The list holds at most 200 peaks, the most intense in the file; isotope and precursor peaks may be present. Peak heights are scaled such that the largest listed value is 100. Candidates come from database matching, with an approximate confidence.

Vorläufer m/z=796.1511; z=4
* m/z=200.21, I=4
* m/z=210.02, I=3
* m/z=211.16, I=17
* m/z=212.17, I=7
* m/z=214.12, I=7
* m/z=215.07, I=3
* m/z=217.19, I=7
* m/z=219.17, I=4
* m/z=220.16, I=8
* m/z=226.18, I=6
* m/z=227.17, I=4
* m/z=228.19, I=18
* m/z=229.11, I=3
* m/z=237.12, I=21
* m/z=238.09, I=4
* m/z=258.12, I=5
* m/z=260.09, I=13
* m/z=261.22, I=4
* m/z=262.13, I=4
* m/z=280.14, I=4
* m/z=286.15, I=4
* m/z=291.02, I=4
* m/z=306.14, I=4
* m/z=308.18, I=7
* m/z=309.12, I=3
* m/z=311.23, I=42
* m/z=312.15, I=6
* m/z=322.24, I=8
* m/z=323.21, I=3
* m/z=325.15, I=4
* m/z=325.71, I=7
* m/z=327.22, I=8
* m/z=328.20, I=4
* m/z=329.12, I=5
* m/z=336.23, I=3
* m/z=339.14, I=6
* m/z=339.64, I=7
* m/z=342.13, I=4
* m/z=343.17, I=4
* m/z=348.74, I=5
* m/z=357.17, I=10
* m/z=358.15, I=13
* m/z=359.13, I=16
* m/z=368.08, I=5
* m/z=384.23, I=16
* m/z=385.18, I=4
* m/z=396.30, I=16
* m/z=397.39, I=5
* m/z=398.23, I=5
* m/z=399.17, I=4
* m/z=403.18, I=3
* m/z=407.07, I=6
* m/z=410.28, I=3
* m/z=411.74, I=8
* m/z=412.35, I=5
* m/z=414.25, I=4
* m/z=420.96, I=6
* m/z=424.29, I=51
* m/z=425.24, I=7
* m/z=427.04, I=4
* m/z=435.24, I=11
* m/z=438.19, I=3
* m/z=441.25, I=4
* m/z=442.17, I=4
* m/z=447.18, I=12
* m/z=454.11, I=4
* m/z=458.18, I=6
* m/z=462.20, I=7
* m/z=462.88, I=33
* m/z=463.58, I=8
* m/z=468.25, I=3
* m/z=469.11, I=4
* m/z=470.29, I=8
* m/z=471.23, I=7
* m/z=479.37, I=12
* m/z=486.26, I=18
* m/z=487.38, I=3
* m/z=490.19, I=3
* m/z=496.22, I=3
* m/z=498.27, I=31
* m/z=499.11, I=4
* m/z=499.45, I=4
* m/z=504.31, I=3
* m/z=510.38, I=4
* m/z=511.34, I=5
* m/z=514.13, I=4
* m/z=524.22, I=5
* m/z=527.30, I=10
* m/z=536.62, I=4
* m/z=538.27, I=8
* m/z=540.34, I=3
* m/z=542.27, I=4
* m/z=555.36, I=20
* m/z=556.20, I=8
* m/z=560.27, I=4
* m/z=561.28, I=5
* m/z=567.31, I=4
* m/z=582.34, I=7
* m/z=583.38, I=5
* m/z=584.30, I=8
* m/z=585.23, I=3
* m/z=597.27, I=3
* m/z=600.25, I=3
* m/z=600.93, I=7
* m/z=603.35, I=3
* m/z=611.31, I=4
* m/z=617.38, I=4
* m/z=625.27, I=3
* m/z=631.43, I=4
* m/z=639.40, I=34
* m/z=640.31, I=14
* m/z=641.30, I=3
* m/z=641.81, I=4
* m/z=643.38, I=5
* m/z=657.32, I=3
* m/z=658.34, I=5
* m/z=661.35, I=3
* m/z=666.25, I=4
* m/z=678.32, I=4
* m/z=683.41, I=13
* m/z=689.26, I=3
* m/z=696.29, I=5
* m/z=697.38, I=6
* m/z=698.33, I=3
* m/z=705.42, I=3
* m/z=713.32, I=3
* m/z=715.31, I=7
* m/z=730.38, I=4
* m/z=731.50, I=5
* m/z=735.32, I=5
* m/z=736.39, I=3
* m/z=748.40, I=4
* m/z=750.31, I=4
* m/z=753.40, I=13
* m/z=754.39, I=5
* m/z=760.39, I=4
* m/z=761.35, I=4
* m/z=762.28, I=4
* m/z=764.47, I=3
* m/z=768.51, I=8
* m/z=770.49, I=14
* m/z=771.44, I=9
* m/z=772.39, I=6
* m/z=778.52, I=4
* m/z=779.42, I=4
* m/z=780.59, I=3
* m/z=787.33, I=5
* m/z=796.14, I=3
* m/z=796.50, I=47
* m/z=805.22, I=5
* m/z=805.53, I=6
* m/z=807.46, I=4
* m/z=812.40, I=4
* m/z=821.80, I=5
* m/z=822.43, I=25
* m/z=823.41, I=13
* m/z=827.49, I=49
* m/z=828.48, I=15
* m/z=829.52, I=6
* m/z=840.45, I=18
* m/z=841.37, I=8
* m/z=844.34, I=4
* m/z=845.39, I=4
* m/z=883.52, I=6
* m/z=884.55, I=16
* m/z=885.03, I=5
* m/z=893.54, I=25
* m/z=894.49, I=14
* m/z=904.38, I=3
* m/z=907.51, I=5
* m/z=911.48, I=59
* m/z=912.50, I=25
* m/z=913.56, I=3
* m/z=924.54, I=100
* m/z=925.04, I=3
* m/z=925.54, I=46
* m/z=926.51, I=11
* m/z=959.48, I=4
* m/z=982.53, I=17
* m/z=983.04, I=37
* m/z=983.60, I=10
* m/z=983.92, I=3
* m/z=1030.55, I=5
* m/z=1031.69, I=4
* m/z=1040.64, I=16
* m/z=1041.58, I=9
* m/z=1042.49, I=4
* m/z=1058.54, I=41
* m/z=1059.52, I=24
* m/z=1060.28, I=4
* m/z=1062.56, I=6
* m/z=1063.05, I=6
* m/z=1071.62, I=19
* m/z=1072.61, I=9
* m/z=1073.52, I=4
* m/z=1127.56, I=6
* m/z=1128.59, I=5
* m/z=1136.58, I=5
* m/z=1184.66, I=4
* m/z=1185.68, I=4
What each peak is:
mz,ion
322.24,y2 +FR
435.24,y3 +I
582.34,y4 +F
639.40,y5 +G
770.49,y6 +M
827.49,y7 +G
924.54,y8 +P
462.88,y8++
1071.62,y9 +F
1184.66,y10 +L
884.55,y15++
983.04,y17++ +PV
237.12,b2 +VH
384.23,b3 +F
498.27,b4 +N
753.40,b7 +PTG
840.45,b8 +S
911.48,b9 +A
1058.54,b10 +F
822.43,b8-H2O
893.54,b9-H2O
385.18,b3 isotope
499.11,b4 isotope
640.31,y5 isotope
754.39,b7 isotope
828.48,y7 isotope
841.37,b8 isotope
912.50,b9 isotope
1059.52,b10 isotope
1072.61,y9 isotope
Best hit: VHFNPTGSAFC(+57.02)PVNLMKPLFPGMGFIFR
Confidence: confident
Close rivals: none in contention
Mods: carbamidomethylation on C11 | Formula: C150H221N37O34S3 | Error: -3.5 ppm | Explained intensity: 38% | Bond coverage: 18 of 27 | Source protein: Protein FAM117A (FAM117A, Q9C073) | Position in protein: 372-399 | Protein's organism: Homo sapiens | Stretches of unproven order: V1-H2, P5-G7, P12-V13, N14-P18, F27-R28

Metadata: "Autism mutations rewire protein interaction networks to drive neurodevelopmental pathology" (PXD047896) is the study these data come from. Taxonomy: Homo sapiens. Conditions of this sample: method: Orbitrap Fusion Lumos, label-free. Protein digestion was performed with trypsin. Fragmentation was carried out by HCD. Fragment tolerance: 0.5 m/z.